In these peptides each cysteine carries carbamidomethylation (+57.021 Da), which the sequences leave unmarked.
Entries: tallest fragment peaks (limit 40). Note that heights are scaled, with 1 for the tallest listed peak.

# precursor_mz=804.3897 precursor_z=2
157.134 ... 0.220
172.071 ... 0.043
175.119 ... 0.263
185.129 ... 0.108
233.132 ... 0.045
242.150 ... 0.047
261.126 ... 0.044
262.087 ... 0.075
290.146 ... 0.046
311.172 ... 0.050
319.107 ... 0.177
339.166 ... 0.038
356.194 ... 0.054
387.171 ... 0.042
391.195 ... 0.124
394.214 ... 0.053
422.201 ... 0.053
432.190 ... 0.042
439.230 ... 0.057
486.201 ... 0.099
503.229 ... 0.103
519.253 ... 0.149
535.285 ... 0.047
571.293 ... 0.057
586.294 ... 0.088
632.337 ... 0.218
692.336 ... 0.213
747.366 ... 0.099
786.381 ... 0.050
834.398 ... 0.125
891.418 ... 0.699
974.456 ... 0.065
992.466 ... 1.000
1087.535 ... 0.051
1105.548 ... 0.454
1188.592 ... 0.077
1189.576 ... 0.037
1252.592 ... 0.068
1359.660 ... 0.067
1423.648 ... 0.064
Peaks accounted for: 992.466: y9, 891.418: y8, 1105.548: y10, 175.119: y1, 157.134: a2, 632.337: y5, 319.107: int GNM[+15.9949], 519.253: y4, 834.398: y7, 391.195: y3, 185.129: b2, 503.229: b5, 486.201: b5-NH3, 747.366: y6, 1188.592: y11-CH4SO, 262.087: int NM[+15.9949], 1252.592: y11, 1359.660: y13-CH4SO, 974.456: y9-H2O, 1423.648: y13, 439.230: b5-CH4SO, 356.194: b4, 1087.535: y10-H2O, 242.150: b3, 290.146: y2, 233.132: int M[+15.9949]L-CO, 261.126: int M[+15.9949]L, 172.071: int GN, 432.190: int LGNM[+15.9949], 339.166: b4-NH3
Proposed sequence: ALGNM[+15.9949]LTGSDIQTDR
Estimated confidence: high
Mods: oxidation on M5
Elemental formula: C64H110N20O26S
Monoisotopic mass: 1606.7621 Da
Share of listed intensity explained: 87%
Protein: Importin subunit alpha (101747136, A0A8R1WMV6)
Residues: 297-311
Measured neutral mass: 1606.765 Da

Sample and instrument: Organism(s): Bombyx mori. The sample: material: whole animal; time: egg, freshly laid (white); stage: egg. The proteins underwent trypsin digestion. For these measurements the instrument was Orbitrap Exploris 480 and fragmentation was done by HCD.